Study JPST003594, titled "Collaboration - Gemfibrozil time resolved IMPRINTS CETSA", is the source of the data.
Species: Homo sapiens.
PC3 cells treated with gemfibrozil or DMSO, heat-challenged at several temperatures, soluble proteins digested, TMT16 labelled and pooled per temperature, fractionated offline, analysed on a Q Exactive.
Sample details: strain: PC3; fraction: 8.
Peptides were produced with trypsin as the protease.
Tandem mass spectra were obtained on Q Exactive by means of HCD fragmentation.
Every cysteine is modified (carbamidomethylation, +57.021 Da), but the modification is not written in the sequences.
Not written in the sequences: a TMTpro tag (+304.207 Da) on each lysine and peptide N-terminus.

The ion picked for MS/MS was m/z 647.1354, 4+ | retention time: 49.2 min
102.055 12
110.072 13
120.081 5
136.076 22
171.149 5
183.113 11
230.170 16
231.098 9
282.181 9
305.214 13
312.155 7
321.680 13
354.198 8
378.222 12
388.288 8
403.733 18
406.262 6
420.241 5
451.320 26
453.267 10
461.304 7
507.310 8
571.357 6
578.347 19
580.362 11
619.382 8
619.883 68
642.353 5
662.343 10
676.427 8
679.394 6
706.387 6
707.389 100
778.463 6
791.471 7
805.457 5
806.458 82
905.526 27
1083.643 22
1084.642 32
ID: TTAEVVVTEIPKEEK 99%
Modified residues: only the fixed ones
Formula: C97[13C]21H200N20[15N]6O36
Precursor error: -0.8 ppm
Explained intensity: 61%
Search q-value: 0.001
Species: Homo sapiens
Precursor neutral mass: 2584.512 Da
Peak labels: 707.389 = b4, 806.458 = b5, 619.883 = y5(2+), 905.526 = b6, 451.320 = y1, 578.347 = b3, 305.214 = tag ion, 102.055 = imm E, 580.362 = y2, 231.098 = internal TE, 507.310 = b2, 676.427 = y6(2+), 791.471 = y8(2+), 406.262 = b1, 679.394 = a4, 571.357 = y4(2+), 778.463 = a5